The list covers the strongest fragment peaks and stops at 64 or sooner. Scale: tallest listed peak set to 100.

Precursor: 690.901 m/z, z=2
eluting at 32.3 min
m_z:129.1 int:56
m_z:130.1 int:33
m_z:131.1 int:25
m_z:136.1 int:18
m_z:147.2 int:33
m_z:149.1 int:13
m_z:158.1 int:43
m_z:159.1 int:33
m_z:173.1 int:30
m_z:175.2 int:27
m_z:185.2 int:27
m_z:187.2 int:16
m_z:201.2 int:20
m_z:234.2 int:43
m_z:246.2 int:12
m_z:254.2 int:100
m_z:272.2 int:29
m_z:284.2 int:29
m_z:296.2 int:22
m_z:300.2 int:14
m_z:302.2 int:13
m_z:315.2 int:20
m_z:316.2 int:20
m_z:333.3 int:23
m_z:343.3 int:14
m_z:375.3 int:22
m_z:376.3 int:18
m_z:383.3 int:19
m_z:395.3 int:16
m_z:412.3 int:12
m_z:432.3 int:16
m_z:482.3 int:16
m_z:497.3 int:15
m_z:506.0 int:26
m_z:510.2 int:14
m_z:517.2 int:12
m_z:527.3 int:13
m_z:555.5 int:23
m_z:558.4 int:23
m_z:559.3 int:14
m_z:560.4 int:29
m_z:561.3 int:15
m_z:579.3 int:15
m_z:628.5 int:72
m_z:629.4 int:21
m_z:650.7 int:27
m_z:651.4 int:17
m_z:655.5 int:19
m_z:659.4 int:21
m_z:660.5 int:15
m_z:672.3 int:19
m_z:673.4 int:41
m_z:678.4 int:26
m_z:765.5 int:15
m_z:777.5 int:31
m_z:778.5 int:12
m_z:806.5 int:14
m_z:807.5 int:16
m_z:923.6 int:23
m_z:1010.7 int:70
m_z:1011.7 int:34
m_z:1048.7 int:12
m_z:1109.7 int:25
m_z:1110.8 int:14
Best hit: ASLVSGTHPVVVSK
Conf.: confident
PTMs: none
Formula: C61H105N17O19
Theoretical neutral mass: 1379.7773 Da
Matched intensity: 47%
Backbone bonds with an ion: 10 of 13
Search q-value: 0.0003
Protein match: Carbamoyl phosphate synthase arginine-specific large chain (Tb05.6E7.720, Q57U86)
Location: 1105-1118
Taxon: Trypanosoma brucei
Observed mass: 1379.787 Da
Order not shown by the fragments: S2-L3, G6-T7, P9-V10
Identified fragments: y1 147.2; y2 234.2; y3 333.3; y4 432.3; y6 628.5; y7 765.5; y7²⁺ 383.3; y9 923.6; y10 1010.7; y10²⁺ 506.0; y11 1109.7; y11²⁺ 555.5; y13²⁺ 655.5; b3 272.2; b11 1048.7; y1-H2O 129.1; y3-H2O 315.2; y3-NH3 316.2; b3-H2O 254.2; b6-H2O 497.3; a4 343.3; y6 M+1 629.4; y10 M+1 1011.7; y11 M+1 1110.8

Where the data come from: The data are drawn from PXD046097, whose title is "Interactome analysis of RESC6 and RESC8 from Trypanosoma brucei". Taxonomy: Trypanosoma brucei. Conditions of this sample: strain: procyclic form 29-13; material: mitochondrial extract; extract: streptavidin pulldown of biotinylated proteins; genotype: RESC6-TurboID, RESC14 RNAi. Peptides were generated by digestion with trypsin. Instrument: Orbitrap Fusion Lumos, HCD. Fragments were measured at unit resolution, so match them within 0.5 m/z.